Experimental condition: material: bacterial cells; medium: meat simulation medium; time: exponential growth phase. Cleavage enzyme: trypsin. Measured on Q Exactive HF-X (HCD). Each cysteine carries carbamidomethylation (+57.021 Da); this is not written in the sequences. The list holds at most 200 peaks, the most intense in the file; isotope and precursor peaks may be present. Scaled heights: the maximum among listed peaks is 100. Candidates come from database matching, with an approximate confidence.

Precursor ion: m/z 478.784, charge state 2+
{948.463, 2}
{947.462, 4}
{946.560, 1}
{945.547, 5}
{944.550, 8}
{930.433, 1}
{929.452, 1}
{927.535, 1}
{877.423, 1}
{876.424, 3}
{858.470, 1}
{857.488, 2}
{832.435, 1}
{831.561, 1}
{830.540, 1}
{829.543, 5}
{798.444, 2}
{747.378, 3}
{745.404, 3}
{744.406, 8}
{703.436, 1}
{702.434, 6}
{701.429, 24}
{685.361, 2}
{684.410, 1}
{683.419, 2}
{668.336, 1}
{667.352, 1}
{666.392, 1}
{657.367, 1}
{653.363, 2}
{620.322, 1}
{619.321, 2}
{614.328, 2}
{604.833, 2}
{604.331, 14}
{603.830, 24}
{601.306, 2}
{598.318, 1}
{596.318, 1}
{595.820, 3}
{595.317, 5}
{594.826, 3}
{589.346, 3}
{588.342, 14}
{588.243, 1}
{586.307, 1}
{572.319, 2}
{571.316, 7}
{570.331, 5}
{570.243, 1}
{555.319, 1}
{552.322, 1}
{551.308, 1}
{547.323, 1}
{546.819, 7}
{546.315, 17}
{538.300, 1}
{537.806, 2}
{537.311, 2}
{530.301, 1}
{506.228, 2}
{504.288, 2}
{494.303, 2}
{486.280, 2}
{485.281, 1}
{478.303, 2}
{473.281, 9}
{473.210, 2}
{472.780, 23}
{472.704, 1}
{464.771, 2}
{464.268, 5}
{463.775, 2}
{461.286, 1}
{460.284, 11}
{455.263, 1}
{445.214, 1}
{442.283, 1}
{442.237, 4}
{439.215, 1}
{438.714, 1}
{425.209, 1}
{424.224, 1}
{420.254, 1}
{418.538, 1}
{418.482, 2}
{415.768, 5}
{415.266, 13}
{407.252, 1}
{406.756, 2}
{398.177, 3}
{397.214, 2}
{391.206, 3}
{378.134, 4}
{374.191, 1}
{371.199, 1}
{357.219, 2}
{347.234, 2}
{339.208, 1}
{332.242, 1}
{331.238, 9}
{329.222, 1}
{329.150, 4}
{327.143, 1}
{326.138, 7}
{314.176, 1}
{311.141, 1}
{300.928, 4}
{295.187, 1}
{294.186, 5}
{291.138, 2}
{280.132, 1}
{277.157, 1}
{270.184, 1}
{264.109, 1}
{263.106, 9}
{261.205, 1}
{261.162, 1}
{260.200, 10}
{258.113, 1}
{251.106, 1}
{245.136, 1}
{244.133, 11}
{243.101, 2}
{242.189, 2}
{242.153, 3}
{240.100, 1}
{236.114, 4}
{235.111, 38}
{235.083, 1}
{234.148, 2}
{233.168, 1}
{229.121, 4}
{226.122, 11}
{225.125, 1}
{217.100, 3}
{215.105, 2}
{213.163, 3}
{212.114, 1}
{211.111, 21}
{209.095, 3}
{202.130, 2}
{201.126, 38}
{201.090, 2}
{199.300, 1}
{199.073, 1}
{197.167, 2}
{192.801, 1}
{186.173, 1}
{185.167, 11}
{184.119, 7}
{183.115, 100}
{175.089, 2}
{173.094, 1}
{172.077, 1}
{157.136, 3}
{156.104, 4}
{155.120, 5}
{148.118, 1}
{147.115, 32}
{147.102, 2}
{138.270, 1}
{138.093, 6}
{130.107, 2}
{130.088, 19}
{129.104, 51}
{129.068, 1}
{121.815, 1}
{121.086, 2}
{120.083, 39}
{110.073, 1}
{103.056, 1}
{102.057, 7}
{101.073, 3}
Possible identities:
1. VLSYFLSK | 99%
PTMs: none
Molecular formula: C47H73N9O12
Intensity explained: 21%
Backbone bonds with an ion: 7 of 7
Protein: Pyridoxal 5'-phosphate synthase subunit PdxT (pdxT, A0AAW8RBC9)
Residues: 181-188
Taxon: Carnobacterium divergens
Observed mass: 955.553 Da
Peaks accounted for: immonium F 120.08; immonium F 13C 121.09; y(1)-18 129.10; y(1)-17 130.09; y(1)-18 13C 130.11; y(1) 147.12; y(1) 13C 148.12; a(2) 185.17; b(2) 213.16; y(2) 234.15; y(3)-18 329.22; y(3) 347.23; y(4) 494.30; y(5) 657.37; y(6) 744.41; y(6) 13C 745.40; y(7) 857.49